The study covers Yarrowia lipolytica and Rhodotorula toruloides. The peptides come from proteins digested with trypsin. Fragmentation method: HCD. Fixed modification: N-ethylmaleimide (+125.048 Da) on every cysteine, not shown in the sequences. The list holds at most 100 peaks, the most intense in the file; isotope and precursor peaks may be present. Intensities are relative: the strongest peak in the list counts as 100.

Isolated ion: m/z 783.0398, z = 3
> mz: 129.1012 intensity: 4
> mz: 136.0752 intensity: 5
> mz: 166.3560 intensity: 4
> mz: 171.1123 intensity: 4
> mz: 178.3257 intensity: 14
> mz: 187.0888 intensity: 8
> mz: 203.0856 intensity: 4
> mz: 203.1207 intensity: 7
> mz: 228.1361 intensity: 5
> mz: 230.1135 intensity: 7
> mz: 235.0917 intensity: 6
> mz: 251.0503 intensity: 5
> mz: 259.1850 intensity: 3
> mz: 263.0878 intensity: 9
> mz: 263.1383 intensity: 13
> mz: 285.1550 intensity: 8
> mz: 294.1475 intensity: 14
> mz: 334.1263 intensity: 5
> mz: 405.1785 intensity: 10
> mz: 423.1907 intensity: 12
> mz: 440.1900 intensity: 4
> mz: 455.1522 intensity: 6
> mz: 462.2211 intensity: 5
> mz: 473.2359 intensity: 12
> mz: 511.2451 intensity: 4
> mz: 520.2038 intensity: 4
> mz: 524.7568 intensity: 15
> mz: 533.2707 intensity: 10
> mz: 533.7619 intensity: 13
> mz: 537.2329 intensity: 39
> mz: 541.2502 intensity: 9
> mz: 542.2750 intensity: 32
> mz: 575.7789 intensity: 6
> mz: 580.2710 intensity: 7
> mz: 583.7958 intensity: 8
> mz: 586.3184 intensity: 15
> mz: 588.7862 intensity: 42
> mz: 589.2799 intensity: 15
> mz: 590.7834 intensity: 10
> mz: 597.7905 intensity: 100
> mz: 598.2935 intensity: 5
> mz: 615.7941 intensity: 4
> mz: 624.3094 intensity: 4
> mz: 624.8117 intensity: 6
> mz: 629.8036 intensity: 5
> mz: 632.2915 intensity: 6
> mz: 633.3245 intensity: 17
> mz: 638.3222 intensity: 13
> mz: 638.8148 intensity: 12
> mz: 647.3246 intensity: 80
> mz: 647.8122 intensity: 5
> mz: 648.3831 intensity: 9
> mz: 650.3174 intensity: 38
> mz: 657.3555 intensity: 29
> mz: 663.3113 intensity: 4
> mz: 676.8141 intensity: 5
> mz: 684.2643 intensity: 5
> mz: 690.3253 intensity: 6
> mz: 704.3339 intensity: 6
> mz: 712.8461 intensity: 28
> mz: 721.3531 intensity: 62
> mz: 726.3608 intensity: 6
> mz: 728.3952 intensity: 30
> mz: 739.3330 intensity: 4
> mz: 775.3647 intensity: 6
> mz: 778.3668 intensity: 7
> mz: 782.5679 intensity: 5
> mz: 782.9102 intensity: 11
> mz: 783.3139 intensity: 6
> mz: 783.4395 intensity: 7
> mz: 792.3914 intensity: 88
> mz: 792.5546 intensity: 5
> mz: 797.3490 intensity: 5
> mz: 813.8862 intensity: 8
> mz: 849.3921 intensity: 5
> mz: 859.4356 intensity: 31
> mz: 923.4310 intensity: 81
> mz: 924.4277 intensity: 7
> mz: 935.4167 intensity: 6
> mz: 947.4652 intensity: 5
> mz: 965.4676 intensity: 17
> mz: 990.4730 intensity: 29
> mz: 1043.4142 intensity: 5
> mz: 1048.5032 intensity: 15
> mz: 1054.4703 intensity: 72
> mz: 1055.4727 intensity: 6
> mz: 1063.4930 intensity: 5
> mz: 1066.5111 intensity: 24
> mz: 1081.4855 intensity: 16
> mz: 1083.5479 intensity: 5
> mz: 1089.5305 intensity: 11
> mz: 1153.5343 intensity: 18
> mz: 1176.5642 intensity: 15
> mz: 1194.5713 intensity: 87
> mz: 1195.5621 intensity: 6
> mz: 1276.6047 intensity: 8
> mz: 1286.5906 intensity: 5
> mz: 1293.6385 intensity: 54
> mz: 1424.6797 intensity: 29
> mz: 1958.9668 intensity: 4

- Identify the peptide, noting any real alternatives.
  #1 LGNLLHSDDTQVMMAALNEM(ox)K (confidence 99%)

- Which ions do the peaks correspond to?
  y2 at 294.1475, y3 at 423.1907, y4 at 537.2329, y5 at 650.3174, y6 at 721.3531, y7 at 792.3914, y8 at 923.4310, y8^2+ at 462.2211, y9 at 1054.4703, y10 at 1153.5343, b2 at 171.1123, b3 at 285.1550, b6 at 648.3831, b9 at 965.4676, b10 at 1066.5111, b10^2+ at 533.7619, b11 at 1194.5713, b11^2+ at 597.7905, b12 at 1293.6385, b12^2+ at 647.3246, b13 at 1424.6797, b13^2+ at 712.8461, b14^2+ at 778.3668, b15^2+ at 813.8862, y1-H2O at 129.1012, y3-H2O at 405.1785, y4-CH4SO at 473.2359, y4-NH3 at 520.2038, y5-CH4SO at 586.3184, y6-CH4SO at 657.3555, y6-NH3 at 704.3339, y7-CH4SO at 728.3952, y7-NH3 at 775.3647, y8-CH4SO at 859.4356, y9-CH4SO at 990.4730, y11-H2O^2+ at 632.2915, b9-H2O at 947.4652, b10-H2O at 1048.5032, b10-H2O^2+ at 524.7568, b11-H2O at 1176.5642, b11-H2O^2+ at 588.7862, b11-NH3^2+ at 589.2799, b12-NH3 at 1276.6047, b12-H2O^2+ at 638.3222, b12-NH3^2+ at 638.8148, MA internal at 203.0856, NL internal at 228.1361, TQ internal at 230.1135, MM-CO internal at 235.0917, MM internal at 263.0878, MMA internal at 334.1263, HSDD internal at 455.1522, b11^2+ iso1 at 598.2935, y8 iso1 at 924.4277, y9 iso1 at 1055.4727

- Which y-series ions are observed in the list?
  y2, y3, y4, y5, y6, y7, y8, y9 and y10.

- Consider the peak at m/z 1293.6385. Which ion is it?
  m/z 1293.6385: b12, the first 12 residues (LGNLLHSDDTQV), charge 1+.

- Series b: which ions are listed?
  b2, b3, b6, b9, b10, b11, b12, b13, b14 and b15.